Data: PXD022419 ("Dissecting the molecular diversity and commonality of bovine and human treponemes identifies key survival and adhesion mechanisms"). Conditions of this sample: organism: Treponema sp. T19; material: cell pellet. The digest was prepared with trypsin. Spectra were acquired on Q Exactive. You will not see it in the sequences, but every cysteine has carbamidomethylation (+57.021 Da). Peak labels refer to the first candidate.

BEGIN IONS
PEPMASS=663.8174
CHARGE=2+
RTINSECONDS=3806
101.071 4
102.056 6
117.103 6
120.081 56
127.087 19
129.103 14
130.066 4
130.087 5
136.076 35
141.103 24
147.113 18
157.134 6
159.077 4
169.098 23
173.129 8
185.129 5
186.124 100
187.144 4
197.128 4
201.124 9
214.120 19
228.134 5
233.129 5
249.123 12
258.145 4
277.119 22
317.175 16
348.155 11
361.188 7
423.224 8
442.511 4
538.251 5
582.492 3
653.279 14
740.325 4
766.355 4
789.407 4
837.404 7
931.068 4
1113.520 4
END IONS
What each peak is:
* 102.056 = immonium E
* 120.081 = immonium F
* 129.103 = y1-H2O
* 130.087 = y1-NH3
* 147.113 = y1
* 157.134 = internal-AI-CO
* 185.129 = internal-AI
* 186.124 = a2
* 214.120 = b2
* 249.123 = internal-FE-CO
* 258.145 = y2-H2O
* 277.119 = internal-FE
* 348.155 = internal-FEA
* 361.188 = b3
* 423.224 = y3
* 538.251 = y4
* 653.279 = y5
* 766.355 = y6
* 837.404 = y7
* 1113.520 = y9
Sequence: NVFEAIDDFEK, 99%
Modifications: none | Elemental formula: C60H87N13O21 | Calculated monoisotopic mass: 1325.6139 Da | Mass error: +4.7 ppm | Intensity explained: 63% | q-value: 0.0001 | Precursor neutral mass: 1325.620 Da